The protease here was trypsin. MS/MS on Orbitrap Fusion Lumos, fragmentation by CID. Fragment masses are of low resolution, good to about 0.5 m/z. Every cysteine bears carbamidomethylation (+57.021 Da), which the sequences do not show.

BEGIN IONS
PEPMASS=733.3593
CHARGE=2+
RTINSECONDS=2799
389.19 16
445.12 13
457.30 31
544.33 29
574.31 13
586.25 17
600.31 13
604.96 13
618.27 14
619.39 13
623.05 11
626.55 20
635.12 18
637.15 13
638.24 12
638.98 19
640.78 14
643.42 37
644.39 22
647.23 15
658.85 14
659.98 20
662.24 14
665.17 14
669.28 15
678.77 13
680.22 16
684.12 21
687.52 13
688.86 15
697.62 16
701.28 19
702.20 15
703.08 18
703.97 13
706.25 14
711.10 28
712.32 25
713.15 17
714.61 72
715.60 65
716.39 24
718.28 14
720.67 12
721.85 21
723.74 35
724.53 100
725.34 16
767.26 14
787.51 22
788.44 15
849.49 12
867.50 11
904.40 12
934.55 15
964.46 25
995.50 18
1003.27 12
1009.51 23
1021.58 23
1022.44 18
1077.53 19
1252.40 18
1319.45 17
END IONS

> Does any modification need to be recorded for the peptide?
Yes, this peptide has oxidation on M9.

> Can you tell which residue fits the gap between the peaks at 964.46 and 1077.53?
The gap comes to 113.07. The residue that fits is leucine or isoleucine (L/I), residue mass 113.08.

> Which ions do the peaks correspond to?
mz,ion
849.49,y_7
964.46,y_8 +D
1077.53,y_9 +L
389.19,b_4
1319.45,b_12
724.53,prec-H2O++

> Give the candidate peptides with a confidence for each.
1. ATSELDLEM[+15.9949]EALK | high, 99%

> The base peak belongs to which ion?
Identity of m/z 724.53: prec-H2O++ - the whole peptide after loss of water.

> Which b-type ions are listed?
b4 and b12.